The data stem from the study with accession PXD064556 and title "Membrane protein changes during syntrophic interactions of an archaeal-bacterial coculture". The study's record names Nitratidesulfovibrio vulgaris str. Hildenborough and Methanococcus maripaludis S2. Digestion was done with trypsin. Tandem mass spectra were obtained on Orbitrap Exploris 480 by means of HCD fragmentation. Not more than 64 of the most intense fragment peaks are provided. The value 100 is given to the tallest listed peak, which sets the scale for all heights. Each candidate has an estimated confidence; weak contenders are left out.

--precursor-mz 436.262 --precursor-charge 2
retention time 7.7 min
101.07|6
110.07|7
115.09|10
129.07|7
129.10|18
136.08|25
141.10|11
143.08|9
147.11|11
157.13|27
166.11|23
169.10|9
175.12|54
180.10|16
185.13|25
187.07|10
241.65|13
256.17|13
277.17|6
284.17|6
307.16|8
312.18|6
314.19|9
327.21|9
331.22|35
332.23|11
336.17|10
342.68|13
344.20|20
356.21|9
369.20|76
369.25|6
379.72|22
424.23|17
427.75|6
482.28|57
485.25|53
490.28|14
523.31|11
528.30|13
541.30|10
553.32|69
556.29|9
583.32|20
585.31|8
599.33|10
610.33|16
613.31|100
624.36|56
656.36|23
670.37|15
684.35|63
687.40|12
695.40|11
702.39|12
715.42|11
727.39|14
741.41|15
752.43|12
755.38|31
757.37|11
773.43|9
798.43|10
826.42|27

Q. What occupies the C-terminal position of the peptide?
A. Arginine, R.

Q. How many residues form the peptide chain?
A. Residue count: 8.

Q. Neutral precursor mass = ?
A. The value is 870.509 Da, the product of (m/z − 1.00728) and 2.

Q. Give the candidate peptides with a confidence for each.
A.
1) LAAAVDRR: 99%

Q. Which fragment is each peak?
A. 157.13 [a2+] | 175.12 [y1+] | 185.13 [b2+] | 256.17 [b3+] | 314.19 [y2-NH3+] | 327.21 [b4+] | 331.22 [y2+] | 344.20 [y6++] | 379.72 [y7++] | 427.75 [precursor-NH3++] | 528.30 [y4-NH3+] | 541.30 [b6+] | 599.33 [y5-NH3+] | 670.37 [y6-NH3+] | 687.40 [y6+] | 741.41 [y7-NH3+]
Likely interfering peptide: RAAGEAGAAAIGHR, 3+, precursor 436.57. Ions: 312.18 [y2+] | 356.21 [b4+] | 369.20 [y3+] | 482.28 [y4+] | 485.25 [b5+] | 553.32 [y5+] | 613.31 [b7+] | 624.36 [y6+] | 684.35 [b8+] | 695.40 [y7+] | 755.38 [b9+] | 826.42 [b10+]